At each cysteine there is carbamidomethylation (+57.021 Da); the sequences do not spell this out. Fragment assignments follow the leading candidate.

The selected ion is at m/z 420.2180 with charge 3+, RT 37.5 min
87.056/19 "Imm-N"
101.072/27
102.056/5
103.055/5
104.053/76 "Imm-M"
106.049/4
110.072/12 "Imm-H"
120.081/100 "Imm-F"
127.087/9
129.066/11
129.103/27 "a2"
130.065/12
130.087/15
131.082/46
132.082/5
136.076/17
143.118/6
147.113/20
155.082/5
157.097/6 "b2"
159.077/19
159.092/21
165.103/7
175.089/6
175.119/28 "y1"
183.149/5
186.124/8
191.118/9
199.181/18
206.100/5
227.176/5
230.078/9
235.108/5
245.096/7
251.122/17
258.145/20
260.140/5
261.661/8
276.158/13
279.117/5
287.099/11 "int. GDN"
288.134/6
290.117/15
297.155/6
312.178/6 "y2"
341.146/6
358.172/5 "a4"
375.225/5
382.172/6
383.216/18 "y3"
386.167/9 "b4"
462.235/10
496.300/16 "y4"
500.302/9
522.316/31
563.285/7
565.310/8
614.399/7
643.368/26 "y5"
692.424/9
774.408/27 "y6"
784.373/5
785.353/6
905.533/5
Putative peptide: VGDNVMFLAHR - 99%
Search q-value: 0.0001

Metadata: The digestion used trypsin. MS/MS fragmentation: HCD.